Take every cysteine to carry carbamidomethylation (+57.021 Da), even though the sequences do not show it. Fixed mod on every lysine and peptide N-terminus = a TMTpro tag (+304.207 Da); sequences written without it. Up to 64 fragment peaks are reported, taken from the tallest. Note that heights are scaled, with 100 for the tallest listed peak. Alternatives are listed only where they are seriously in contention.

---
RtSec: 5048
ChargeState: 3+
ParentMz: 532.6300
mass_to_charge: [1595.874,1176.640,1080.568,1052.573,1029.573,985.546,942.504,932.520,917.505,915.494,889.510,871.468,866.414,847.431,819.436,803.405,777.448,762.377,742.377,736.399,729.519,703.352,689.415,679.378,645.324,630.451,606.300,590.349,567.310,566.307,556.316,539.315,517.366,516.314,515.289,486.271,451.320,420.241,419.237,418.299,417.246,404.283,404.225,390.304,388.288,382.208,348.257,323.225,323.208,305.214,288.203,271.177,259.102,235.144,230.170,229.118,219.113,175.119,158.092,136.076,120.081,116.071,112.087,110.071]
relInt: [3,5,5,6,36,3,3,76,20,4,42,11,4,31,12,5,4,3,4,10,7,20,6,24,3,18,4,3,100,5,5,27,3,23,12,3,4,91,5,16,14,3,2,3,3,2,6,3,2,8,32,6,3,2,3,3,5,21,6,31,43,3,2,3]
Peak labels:
  567.310 b2
  420.241 b1
  932.520 y8
  120.081 immonium F
  889.510 a6
  1029.573 y9
  288.203 y2
  136.076 immonium Y
  539.315 a2
  679.378 y5
  516.314 y4
  175.119 y1
  917.505 b6
  417.246 y3
  515.289 y9^2
  819.436 y7
  736.399 y6
  305.214 whole tag
  158.092 y1-17
  271.177 y2-17
  1052.573 a7
  1176.640 y10
  1080.568 b7
  777.448 b4
  915.494 y8-17
  1595.874 parent
  229.118 internal VE
  112.087 immonium R-17
Shortlist:
#1 DFPLT(-h2o)GYVELR | 90%
Modifications: dehydration on T5
Precursor mass error: +0.1 ppm
Explained intensity: 76%
Bond coverage: 10 of 10
Protein match: NADH dehydrogenase [ubiquinone] iron-sulfur protein 3, mitochondrial (Ndufs3, D3ZG43)
Residues whose order the peaks leave open: none

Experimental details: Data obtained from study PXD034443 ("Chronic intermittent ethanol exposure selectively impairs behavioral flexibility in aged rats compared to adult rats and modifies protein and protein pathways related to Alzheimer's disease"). Species of origin: Rattus norvegicus. Recorded for this sample: material: hippocampus; time: aged (70 weeks old at start); tmt mix: ethanol gavage and water gavage rats; fraction: 3. Enzyme used for proteolysis: trypsin. The mass spectrometer was Q Exactive HF.